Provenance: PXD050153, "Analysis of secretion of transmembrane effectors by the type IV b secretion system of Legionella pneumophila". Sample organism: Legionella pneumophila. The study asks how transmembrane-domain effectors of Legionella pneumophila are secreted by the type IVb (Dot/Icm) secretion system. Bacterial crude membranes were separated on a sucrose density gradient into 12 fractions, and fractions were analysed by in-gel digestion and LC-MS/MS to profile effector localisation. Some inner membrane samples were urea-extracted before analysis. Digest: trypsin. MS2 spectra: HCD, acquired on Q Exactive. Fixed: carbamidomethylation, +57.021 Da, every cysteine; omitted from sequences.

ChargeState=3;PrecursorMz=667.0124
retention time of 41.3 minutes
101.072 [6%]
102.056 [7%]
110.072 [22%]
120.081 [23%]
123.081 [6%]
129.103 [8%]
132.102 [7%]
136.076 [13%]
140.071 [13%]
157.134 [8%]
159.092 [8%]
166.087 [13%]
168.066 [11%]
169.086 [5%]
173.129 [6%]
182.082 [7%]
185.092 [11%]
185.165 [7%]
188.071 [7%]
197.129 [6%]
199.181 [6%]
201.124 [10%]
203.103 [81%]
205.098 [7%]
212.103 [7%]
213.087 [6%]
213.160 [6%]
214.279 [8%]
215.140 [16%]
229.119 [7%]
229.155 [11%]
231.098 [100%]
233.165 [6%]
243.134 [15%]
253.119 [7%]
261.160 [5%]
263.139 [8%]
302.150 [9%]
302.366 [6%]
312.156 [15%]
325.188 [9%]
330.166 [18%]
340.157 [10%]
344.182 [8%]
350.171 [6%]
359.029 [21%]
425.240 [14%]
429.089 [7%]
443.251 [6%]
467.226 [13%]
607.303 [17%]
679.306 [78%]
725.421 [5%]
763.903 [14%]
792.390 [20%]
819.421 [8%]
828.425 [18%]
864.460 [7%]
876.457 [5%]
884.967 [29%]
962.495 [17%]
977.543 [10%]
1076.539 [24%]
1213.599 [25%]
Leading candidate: TEIESLIHNGLLPDREY
Match probability: 99%
Lower-ranked matches: none close
PTMs: none | Calculated mass: 1998.0058 Da | Mass error: +4.8 ppm | Matched intensity: 66% | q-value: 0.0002 | Order not fixed by the main ion series: T1-E2, S5-I7, G10-L11, P13-D14, R15-E16
Matched peaks:
101.072 [6%] unassigned
102.056 [7%] immonium E
110.072 [22%] immonium H
120.081 [23%] unassigned
123.081 [6%] unassigned
129.103 [8%] unassigned
132.102 [7%] unassigned
136.076 [13%] immonium Y
140.071 [13%] unassigned
157.134 [8%] unassigned
159.092 [8%] unassigned
166.087 [13%] unassigned
168.066 [11%] unassigned
169.086 [5%] unassigned
173.129 [6%] int(SL-CO)
182.082 [7%] y(1)
185.092 [11%] unassigned
185.165 [7%] unassigned
188.071 [7%] unassigned
197.129 [6%] unassigned
199.181 [6%] unassigned
201.124 [10%] int(SL)
203.103 [81%] a(2)
205.098 [7%] unassigned
212.103 [7%] unassigned
213.087 [6%] b(2)-H2O
213.160 [6%] unassigned
214.279 [8%] unassigned
215.140 [16%] int(EI-CO)
229.119 [7%] unassigned
229.155 [11%] unassigned
231.098 [100%] b(2)
233.165 [6%] unassigned
243.134 [15%] int(EI)
253.119 [7%] unassigned
261.160 [5%] unassigned
263.139 [8%] unassigned
302.150 [9%] unassigned
302.366 [6%] unassigned
312.156 [15%] int(IES-H2O)
325.188 [9%] unassigned
330.166 [18%] int(IES)
340.157 [10%] y(5)^2
344.182 [8%] b(3)
350.171 [6%] unassigned
359.029 [21%] unassigned
425.240 [14%] unassigned
429.089 [7%] unassigned
443.251 [6%] int(IESL)
467.226 [13%] y(3)
607.303 [17%] y(10)^2
679.306 [78%] y(5)
725.421 [5%] unassigned
763.903 [14%] y(13)^2
792.390 [20%] y(6)
819.421 [8%] y(14)-H2O^2
828.425 [18%] y(14)^2
864.460 [7%] unassigned
876.457 [5%] y(15)-NH3^2
884.967 [29%] y(15)^2
962.495 [17%] y(8)
977.543 [10%] unassigned
1076.539 [24%] y(9)
1213.599 [25%] y(10)